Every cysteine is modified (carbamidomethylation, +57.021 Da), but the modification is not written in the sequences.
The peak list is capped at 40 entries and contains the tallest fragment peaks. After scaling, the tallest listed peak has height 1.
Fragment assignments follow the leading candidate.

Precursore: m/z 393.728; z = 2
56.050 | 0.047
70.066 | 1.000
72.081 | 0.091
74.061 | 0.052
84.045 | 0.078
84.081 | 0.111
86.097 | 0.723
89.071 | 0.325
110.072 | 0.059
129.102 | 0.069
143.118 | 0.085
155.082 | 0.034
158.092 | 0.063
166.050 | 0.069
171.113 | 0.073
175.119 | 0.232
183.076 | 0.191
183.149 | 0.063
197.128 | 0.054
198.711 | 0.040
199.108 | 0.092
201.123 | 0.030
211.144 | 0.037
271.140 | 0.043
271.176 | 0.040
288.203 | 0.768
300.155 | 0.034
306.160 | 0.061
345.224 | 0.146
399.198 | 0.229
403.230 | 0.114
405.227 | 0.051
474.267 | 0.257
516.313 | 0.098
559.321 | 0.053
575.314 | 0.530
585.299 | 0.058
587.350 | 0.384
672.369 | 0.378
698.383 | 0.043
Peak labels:
- 175.119: y1 +R
- 288.203: y2 +L
- 403.230: y3 +D
- 516.313: y4 +L
- 587.350: y5 +A
- 271.140: b3 +AQA
- 158.092: y1-NH3
- 271.176: y2-NH3
- 698.383: y6-NH3
- 183.076: b2-NH3
- 300.155: internal-ALD
- 84.045: immonium Q-NH3
- 86.097: immonium L/I
Peptide matches:
1) AQALDLR - 0.99
Monoisotopic mass: 785.4396 Da; Backbone bonds with an ion: 5 of 6; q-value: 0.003

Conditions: Origin (species): Schistosoma mansoni. The sample: material: esophageal fragment; time: adult, 45 days after mouse infection. Proteins were subjected to digestion with trypsin.